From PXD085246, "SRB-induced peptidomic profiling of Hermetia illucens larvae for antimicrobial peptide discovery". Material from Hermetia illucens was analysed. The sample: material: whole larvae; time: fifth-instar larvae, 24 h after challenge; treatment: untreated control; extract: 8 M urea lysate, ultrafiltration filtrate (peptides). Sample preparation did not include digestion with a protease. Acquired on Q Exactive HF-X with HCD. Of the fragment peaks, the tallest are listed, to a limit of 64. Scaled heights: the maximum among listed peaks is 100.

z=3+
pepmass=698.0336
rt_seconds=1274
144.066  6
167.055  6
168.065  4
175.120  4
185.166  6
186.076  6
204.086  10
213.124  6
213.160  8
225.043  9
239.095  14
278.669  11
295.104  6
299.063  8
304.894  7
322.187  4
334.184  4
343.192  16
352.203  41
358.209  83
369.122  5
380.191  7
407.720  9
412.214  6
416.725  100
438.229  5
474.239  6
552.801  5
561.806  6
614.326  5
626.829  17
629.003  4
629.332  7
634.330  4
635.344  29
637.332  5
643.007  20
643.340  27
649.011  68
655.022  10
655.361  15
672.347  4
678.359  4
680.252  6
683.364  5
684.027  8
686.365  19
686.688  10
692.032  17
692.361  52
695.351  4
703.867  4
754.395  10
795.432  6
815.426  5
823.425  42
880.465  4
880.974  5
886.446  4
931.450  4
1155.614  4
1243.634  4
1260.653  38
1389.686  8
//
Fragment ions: 322.187 (y2), 352.203 (y5 2+), 416.725 (y6 2+), 474.239 (y7 2+), 635.344 (y10 2+), 703.867 (y11 2+), 754.395 (y12 2+), 655.022 (y15 3+), 686.365 (b5), 823.425 (b6), 412.214 (b6 2+), 1260.653 (b10), 1389.686 (b11), 695.351 (b11 2+), 815.426 (y6-NH3), 407.720 (y6-H2O 2+), 626.829 (y10-NH3 2+), 880.465 (y14-NH3 2+), 1243.634 (b10-NH3), 795.432 (a6), 692.032 (precursor-H2O 3+), 692.361 (precursor-NH3 3+), 655.361 (y15 3+ 13C), 880.974 (y14-NH3 2+ 13C)
Proposed peptide: EWIRTHPPKDEPQRRF [0.90]
Mods: none | Error: +1.3 ppm | Share of listed intensity explained: 51% | Bonds covered: 8 of 15 | Taxon: Hermetia illucens | Residues the ladder does not order: W2-R4, P7-K9, P12-R14, R15-F16